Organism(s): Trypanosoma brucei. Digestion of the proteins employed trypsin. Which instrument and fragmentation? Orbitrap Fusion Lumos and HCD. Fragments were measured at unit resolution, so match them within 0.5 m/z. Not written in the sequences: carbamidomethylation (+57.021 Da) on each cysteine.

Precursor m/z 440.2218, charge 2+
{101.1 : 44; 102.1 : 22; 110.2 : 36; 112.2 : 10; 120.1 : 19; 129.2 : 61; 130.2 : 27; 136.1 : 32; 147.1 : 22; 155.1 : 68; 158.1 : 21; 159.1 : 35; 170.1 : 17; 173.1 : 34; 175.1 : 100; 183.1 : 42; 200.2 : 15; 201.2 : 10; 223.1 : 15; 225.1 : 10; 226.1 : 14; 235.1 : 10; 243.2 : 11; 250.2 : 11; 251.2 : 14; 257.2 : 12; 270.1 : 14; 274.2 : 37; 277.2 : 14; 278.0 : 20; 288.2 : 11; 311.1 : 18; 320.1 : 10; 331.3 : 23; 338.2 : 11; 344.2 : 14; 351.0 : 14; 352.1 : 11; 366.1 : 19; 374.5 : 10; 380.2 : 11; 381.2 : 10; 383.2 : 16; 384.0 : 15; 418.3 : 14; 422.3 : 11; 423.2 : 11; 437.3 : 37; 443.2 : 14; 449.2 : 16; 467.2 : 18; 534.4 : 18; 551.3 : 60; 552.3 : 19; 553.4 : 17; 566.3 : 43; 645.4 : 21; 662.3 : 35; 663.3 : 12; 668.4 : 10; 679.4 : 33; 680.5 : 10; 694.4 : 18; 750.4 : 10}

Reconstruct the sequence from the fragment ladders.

The precursor has m/z 440.2218 and charge 2+, which gives a neutral mass of 878.429 Da.

Series: y; read from: C-terminus; start: water plus a proton (19.018):
y1 175.1: +156.1 = R
y2 274.2: +99.1 = V
y3 437.3: +163.1 = Y
y4 551.3: +114.0 = N
y5 679.4: +128.1 = K/Q
y6 750.4: +71.0 = A
Delta mass, final y ion to intact peptide (MH+): 129.0 = E

b series | from N-terminus | start H+ (1.007):
b2 201.2: +200.2 = a gap that fits A + E, or L/I + S, or T + V (order open)
b4 443.2: +242.0 = a gap that fits E + L/I, or K/Q + N (order open)
The whole peptide (MH+ - H2O) lies 418.2 above the last b ion, matching an unassigned stretch

Match: EAQNYVR, calculated mass 878.425 Da. The ladders do not distinguish K from Q.

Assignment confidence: near certain
Peak labels: 136.1 -> imm(Y), 173.1 -> a2, 175.1 -> y1, 183.1 -> b2-H2O, 201.2 -> b2, 257.2 -> y2-NH3, 274.2 -> y2, 311.1 -> b3-H2O, 437.3 -> y3, 443.2 -> b4, 551.3 -> y4, 552.3 -> y4+i, 679.4 -> y5, 680.5 -> y5+i, 750.4 -> y6